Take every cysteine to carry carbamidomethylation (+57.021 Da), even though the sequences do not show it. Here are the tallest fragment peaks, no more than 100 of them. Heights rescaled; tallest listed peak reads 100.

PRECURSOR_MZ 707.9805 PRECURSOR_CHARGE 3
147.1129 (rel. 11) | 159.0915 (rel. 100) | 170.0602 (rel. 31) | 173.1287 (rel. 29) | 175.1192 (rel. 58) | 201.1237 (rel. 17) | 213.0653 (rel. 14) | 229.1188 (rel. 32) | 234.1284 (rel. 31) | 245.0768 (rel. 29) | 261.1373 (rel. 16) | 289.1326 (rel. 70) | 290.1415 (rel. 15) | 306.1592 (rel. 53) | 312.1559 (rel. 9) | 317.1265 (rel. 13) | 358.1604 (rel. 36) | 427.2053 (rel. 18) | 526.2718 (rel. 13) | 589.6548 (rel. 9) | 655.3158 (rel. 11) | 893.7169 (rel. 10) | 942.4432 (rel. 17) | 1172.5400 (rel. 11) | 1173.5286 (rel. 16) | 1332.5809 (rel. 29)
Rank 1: WFLDEVCTETWEVHDR
Match confidence: 99%
Order not fixed by the main ion series: W1-V6, T8-E9, T10-W11
Annotated peaks: 159.0915 is immonium W, 175.1192 is y_1, 201.1237 is int. LD-CO, 229.1188 is int. LD, 245.0768 is int. DE, 290.1415 is y_2, 306.1592 is a_2, 358.1604 is int. LDE, 427.2053 is y_3, 526.2718 is y_4, 655.3158 is y_5, 942.4432 is y_7, 1172.5400 is y_9, 1332.5809 is y_10

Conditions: Species of origin: Microbacterium sp. Sample details: strain: HG3. Digestion of the proteins employed trypsin. Mass spectrometer: Q Exactive HF.